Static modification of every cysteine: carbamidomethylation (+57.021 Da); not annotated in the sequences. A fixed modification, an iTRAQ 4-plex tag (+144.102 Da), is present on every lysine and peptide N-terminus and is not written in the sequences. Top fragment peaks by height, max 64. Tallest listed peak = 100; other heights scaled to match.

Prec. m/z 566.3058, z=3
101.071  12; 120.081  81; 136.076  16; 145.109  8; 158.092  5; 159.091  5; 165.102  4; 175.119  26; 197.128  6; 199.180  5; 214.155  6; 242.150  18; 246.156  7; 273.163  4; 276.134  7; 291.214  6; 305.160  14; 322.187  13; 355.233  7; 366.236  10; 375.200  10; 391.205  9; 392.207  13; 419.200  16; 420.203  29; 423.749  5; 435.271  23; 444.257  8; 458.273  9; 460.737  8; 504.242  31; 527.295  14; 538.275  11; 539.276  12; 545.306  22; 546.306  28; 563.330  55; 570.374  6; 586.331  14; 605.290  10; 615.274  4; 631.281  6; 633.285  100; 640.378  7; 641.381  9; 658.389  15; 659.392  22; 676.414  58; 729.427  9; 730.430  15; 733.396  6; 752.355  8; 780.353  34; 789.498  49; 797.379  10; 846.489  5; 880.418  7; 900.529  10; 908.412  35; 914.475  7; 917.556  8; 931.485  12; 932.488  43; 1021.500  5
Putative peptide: TEEEFQLLQIFR 99%
Mods: only the fixed ones
Theoretical neutral mass: 1695.8954 Da
Mass error: +0.1 ppm
Explained intensity: 65%
Backbone bonds with an ion: 11 of 11
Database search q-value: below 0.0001
Fragment matches: [(101.07, "immonium Q"), (120.08, "immonium F"), (145.11, "cleaved tag"), (158.09, "y1-17"), (175.12, "y1"), (214.16, "internal QL-28"), (242.15, "internal QL"), (246.16, "b1"), (276.13, "internal FQ"), (305.16, "y2-17"), (322.19, "y2"), (355.23, "internal QLL"), (375.20, "b2"), (435.27, "y3"), (504.24, "b3"), (546.31, "y4-17"), (563.33, "y4"), (605.29, "a4"), (615.27, "b4-18"), (633.29, "b4"), (659.39, "y5-17"), (676.41, "y5"), (752.36, "a5"), (780.35, "b5"), (789.50, "y6"), (880.42, "a6"), (900.53, "y7-17"), (908.41, "b6"), (917.56, "y7"), (1021.50, "b7")]

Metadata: organism=Mus musculus. Conditions of this sample: material: sperm; itraq mix: Cmtm4 knockout and wild type. The proteins had been digested by trypsin. Data were collected on Q Exactive.